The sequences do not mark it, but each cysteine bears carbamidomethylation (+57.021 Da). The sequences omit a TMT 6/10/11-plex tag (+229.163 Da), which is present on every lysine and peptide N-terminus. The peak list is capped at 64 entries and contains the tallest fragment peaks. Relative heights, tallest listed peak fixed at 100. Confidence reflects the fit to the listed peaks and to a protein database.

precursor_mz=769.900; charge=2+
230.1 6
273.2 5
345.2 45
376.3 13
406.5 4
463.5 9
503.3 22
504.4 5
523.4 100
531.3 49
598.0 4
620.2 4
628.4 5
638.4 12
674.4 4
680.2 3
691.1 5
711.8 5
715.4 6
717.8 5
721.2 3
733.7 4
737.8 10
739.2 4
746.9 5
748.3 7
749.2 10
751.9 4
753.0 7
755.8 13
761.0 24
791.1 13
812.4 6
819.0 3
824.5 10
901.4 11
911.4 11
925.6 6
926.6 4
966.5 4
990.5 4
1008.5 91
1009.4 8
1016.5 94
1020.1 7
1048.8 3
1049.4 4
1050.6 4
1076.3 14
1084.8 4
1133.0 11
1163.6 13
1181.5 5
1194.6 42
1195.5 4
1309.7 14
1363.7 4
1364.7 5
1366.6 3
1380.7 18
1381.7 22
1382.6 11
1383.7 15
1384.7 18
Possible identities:
1. DWPSGEDFK	almost certain, 99%
Modifications: only the fixed ones | Chemical formula: C65[13C]8H105N13[15N]2O21 | Calculated monoisotopic mass: 1537.7819 Da | Bonds covered: 7 of 8 | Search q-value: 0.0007 | Protein: Probable JmjC domain-containing histone demethylation protein 2C (JMJD1C, Q15652) | Taxon: Homo sapiens
Peak identities:
345.2,b1
376.3,y1
503.3,a2
523.4,y2
531.3,b2
598.0,y8^2+
628.4,b3
638.4,y3
715.4,b4
761.0,parent-18^2+
824.5,y5
901.4,b6
911.4,y6
990.5,y7-18
1008.5,y7
1009.4,y7 M+1
1016.5,b7
1163.6,b8
1194.6,y8
1195.5,y8 M+1

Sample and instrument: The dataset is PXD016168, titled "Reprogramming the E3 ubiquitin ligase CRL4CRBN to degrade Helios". The analysed material came from Homo sapiens. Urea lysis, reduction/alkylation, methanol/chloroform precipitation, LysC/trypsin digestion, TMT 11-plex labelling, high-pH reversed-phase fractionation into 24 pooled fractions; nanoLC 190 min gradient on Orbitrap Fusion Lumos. Sample conditions: run type: fraction series; strain: Jurkat; material: cells; health: T-cell acute lymphoblastic leukemia cell line; time: 4 hours; tmt channels: vehicle (DMSO) x3, ALV1 1 µM, ALV2 1 µM; fraction: 7. The protease used was trypsin. These are CID spectra acquired on Orbitrap Fusion Lumos. Expect fragment mass errors of up to 0.5 m/z.